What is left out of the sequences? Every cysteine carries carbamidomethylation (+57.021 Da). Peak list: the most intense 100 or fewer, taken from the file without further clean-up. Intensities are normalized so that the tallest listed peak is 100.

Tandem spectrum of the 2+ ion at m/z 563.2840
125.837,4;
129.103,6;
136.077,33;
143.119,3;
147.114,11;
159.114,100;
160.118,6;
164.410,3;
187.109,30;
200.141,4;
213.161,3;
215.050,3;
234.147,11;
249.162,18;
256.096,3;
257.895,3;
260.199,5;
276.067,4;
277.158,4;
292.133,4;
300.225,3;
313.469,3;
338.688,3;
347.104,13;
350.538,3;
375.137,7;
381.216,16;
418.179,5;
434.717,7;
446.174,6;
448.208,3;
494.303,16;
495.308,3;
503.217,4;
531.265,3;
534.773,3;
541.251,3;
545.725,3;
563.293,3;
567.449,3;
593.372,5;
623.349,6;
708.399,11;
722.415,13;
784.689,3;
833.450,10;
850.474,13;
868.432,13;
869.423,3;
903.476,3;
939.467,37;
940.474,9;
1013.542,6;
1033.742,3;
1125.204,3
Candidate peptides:
#1 SVACDVLFSK (prob. 99%)
PTMs: only the fixed ones; Elemental formula: C49H80N12O16S; Monoisotopic mass: 1124.5536 Da; Precursor mass error: -0.1 ppm; Matched intensity: 63%; Cleavages seen: 8 of 9; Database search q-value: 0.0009; Measured neutral mass: 1124.553 Da; Peptide ends: one end was not made by the enzyme; Residues the ladder does not order: S1-V2
Peak assignments: y1-H2O at 129.10, y1 at 147.11, a2 at 159.11, a2 M+1 at 160.12, b2 at 187.11, int VL at 213.16, y2 at 234.15, int CD at 276.07, int ACD at 347.10, int CDV at 375.14, y3 at 381.22, b4 at 418.18, y7^2 at 434.72, int VACD at 446.17, y4 at 494.30, y4 M+1 at 495.31, prec^2 at 563.29, y5 at 593.37, y6 at 708.40, y7 at 868.43, y8 at 939.47, y8 M+1 at 940.47

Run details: Protease for the digest: trypsin. Instrument used: Orbitrap Exploris 480. Fragmentation used: HCD.